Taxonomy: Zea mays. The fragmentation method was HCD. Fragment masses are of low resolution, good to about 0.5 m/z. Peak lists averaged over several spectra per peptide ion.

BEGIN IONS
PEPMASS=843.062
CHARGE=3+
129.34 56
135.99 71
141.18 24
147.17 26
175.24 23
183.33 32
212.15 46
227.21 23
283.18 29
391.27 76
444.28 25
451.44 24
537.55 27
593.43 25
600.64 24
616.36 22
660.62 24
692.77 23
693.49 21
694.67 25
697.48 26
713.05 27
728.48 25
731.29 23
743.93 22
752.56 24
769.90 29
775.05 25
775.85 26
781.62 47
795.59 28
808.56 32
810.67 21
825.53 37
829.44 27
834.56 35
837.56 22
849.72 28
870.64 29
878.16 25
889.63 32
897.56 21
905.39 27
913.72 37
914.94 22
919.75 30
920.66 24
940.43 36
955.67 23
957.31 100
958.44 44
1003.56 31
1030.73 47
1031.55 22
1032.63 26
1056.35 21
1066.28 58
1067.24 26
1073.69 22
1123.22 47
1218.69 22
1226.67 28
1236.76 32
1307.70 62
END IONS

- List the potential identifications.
  #1 GGAPNAFSQC[+57.0215]MVAYDETQRPSLK	0.99

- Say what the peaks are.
  y16 2+ (957.31), imm. Y (135.99), y11 (1307.70), y18 2+ (1066.28), y19 2+ (1123.22), y20 3+ (781.62), y17 2+ (1030.73), y15 2+ (913.72), y10 (1236.76), b4 (283.18), y14 2+ or b16 2+ (849.72), y22-H2O 2+ (1226.67), y7 (829.44), y9 2+ (537.55), y1 (147.17), y6 (728.48), y4 (444.28), y5 (600.64), b18-H2O 2+ (955.67), y10-H2O (1218.69), y9 (1073.69)